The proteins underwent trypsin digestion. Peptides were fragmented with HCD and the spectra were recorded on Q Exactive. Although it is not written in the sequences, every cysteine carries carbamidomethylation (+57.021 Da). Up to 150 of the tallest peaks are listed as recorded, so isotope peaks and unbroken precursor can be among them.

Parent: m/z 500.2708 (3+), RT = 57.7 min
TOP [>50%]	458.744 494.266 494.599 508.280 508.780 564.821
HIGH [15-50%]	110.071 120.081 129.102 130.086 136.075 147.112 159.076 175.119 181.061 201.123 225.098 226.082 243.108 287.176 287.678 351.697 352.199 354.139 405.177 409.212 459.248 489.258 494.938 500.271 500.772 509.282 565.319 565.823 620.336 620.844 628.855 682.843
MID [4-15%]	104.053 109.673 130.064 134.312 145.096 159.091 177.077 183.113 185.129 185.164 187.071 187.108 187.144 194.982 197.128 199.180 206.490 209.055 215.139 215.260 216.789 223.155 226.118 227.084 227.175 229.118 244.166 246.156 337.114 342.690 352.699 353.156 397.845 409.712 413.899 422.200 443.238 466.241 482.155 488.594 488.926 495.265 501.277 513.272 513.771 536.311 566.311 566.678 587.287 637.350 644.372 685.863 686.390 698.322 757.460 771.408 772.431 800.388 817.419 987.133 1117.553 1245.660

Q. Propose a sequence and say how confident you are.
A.
#1 QNQIVVDEIRER: secure

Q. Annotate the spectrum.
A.
| m/z | ion |
|---|---|
| 175.12 | y1 |
| 287.18 | y4++ |
| 351.70 | y5++ |
| 817.42 | y6 |
| 409.21 | y6++ |
| 458.74 | y7++ |
| 508.28 | y8++ |
| 564.82 | y9++ |
| 628.86 | y10++ |
| 243.11 | b2 |
| 443.24 | y3-NH3 |
| 342.69 | y5-H2O++ |
| 800.39 | y6-NH3 |
| 620.34 | y10-NH3++ |
| 225.10 | b2-H2O |
| 226.08 | b2-NH3 |
| 353.16 | b3-H2O |
| 354.14 | b3-NH3 |
| 466.24 | b4-H2O |
| 494.27 | prec-H2O+++ |
| 494.60 | prec-NH3+++ |
| 500.27 | prec+++ |
| 227.08 | b2-NH3 13C |
| 287.68 | y4++ 13C |
| 352.20 | y5++ 13C |
| 352.70 | y5++ 13C2 |
| 409.71 | y6++ 13C |
| 459.25 | y7++ 13C |
| 494.94 | prec-NH3+++ 13C |
| 508.78 | y8++ 13C |
| 509.28 | y8++ 13C2 |
| 565.32 | y9++ 13C |
| 565.82 | y9++ 13C2 |

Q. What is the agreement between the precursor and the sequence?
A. Against the calculated m/z of 500.2706, the error is +0.4 ppm.

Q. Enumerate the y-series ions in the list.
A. y1, y4, y5, y6, y7, y8, y9 and y10.